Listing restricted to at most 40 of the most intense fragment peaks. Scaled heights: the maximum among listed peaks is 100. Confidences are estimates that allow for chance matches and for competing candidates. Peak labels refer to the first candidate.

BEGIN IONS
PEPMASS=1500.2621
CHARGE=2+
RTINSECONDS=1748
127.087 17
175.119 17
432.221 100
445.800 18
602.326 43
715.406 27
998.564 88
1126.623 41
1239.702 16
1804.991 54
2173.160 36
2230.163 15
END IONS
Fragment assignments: 432.221 = y4; 998.564 = y10; 1804.991 = y19; 602.326 = y6; 1126.623 = y12; 2173.160 = y23; 715.406 = y7; 127.087 = a2; 175.119 = y1; 1239.702 = y13; 2230.163 = y24
Putative peptide: GPSGEP[Oxidation]GTAGPP[Oxidation]GTP[Oxidation]GPQGLLGAP[Oxidation]GILGLP[Oxidation]GSR
How sure: doubtful

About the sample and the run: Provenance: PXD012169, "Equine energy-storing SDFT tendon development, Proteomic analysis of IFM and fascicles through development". Organism: Equus caballus. The sample: material: superficial digital flexor tendon fascicles; time: 0-1 month. The enzyme used for digestion was trypsin. The peptides were measured on Q Exactive.